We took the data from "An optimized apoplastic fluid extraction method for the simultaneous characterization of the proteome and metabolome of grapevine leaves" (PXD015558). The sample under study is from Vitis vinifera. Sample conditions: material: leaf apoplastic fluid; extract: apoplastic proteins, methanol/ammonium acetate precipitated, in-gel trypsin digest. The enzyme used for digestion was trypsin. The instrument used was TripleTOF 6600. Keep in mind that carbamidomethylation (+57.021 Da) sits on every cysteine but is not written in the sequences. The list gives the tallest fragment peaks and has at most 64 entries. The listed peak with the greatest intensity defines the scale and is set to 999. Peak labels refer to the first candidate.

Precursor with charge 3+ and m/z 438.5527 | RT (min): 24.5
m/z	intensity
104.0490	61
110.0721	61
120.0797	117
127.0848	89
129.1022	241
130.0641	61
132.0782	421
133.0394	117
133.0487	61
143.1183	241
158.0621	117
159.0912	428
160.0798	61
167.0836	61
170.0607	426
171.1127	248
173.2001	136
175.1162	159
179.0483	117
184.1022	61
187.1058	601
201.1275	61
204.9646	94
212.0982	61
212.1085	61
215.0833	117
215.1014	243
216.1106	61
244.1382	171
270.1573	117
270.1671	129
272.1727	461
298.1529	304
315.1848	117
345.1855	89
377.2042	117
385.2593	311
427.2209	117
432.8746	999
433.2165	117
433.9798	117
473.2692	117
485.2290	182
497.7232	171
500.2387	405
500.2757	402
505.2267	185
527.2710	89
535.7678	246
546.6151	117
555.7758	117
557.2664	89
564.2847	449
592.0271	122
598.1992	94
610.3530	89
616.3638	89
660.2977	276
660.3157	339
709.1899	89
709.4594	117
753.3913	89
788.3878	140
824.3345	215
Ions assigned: {"imm W": 159.0912, "y1": 175.1162, "y2": 272.1727, "b2-NH3": 298.1529, "b2": 315.1848, "y3": 385.2593, "p-NH3³⁺": 432.8746, "p-NH3³⁺ iso1": 433.2165, "y8²⁺": 500.2387, "y4": 500.2757, "y9-NH3²⁺": 555.7758, "y9²⁺": 564.2847, "y5": 660.3157, "y6": 788.3878}
Proposed peptide: WKPNQCDLPR, probability 99%
PTMs: only the fixed ones
Error: +1.2 ppm
Share of listed intensity explained: 40%
Cleavages seen: 8 of 9
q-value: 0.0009
Order not shown by the fragments: P3-N4